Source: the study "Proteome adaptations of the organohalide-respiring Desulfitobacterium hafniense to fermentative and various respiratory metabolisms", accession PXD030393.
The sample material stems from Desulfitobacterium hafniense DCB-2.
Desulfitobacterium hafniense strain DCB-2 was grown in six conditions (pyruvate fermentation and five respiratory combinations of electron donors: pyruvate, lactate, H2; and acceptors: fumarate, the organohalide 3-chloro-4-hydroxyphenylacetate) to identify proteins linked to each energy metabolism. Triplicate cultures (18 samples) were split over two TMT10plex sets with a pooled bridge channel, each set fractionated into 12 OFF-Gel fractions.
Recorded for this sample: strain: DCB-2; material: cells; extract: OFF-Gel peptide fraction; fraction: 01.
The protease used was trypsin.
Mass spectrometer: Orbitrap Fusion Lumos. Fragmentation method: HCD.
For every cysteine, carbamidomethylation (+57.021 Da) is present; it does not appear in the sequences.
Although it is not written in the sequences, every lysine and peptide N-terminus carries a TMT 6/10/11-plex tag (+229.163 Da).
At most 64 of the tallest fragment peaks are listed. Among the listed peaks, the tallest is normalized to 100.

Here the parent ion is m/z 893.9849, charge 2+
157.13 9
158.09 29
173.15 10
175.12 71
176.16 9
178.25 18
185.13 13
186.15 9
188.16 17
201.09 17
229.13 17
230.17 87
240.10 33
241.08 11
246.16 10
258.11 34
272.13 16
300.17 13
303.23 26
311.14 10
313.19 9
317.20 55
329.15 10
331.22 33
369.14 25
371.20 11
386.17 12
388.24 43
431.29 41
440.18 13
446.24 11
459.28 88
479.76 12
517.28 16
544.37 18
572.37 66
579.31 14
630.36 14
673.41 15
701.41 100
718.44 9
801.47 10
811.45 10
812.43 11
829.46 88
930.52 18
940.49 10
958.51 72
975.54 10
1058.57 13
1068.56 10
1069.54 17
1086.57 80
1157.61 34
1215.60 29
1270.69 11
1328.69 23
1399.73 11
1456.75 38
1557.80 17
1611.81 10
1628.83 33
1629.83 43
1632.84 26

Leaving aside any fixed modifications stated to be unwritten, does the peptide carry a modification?
Negative.

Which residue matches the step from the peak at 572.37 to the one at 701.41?
The observed gap, 129.04, agrees with the residue mass of glutamate (E), 129.04.

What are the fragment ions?
m/z 175.12: y1
m/z 246.16: y2
m/z 317.20: y3
m/z 446.24: y4
m/z 517.28: y5
m/z 630.36: y6
m/z 479.76: y9^2
m/z 1215.60: y11
m/z 1328.69: y12
m/z 1399.73: y13
m/z 1456.75: y14
m/z 331.22: b1
m/z 388.24: b2
m/z 459.28: b3
m/z 572.37: b4
m/z 701.41: b5
m/z 829.46: b6
m/z 958.51: b7
m/z 1086.57: b8
m/z 1157.61: b9
m/z 1270.69: b10
m/z 158.09: y1-NH3
m/z 229.13: y2-NH3
m/z 300.17: y3-NH3
m/z 811.45: b6-H2O
m/z 940.49: b7-H2O
m/z 1068.56: b8-H2O
m/z 1069.54: b8-NH3
m/z 303.23: a1
m/z 431.29: a3
m/z 544.37: a4
m/z 673.41: a5
m/z 801.47: a6
m/z 930.52: a7
m/z 1058.57: a8
m/z 157.13: int AL-CO
m/z 185.13: int AL
m/z 201.09: int AE
m/z 240.10: int EQ-H2O
m/z 258.11: int EQ
m/z 272.13: int AEA
m/z 311.14: int EQA-H2O
m/z 313.19: int QAL
m/z 329.15: int EQA
m/z 371.20: int LEQ
m/z 386.17: int QEQ
m/z 230.17: tag ion

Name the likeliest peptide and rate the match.
TGALEQEQALAEAAR
Certainty: near certain